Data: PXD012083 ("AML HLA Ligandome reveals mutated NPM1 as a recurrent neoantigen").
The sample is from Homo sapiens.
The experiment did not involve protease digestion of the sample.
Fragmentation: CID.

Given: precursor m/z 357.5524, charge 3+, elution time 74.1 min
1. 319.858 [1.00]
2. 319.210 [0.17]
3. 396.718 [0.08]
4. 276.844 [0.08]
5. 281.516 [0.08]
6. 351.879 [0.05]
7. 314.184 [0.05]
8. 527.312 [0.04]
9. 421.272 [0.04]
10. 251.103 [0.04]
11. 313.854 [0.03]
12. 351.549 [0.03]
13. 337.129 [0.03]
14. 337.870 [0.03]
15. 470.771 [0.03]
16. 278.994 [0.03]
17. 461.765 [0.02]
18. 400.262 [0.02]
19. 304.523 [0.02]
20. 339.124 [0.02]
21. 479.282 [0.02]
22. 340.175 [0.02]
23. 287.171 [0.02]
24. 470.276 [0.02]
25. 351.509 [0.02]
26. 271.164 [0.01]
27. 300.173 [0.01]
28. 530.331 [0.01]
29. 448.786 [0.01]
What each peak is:
m/z 271.164: b4^2
m/z 319.210: y7^3
m/z 351.549: p-H2O^3
m/z 351.879: p-NH3^3
m/z 400.262: y6^2
m/z 461.765: b7-NH3^2
m/z 470.276: b7^2
m/z 530.331: y4
ID: DRLRIREL, 0.80 / QRQKLREI, 0.10
The evidence is split between these peptides.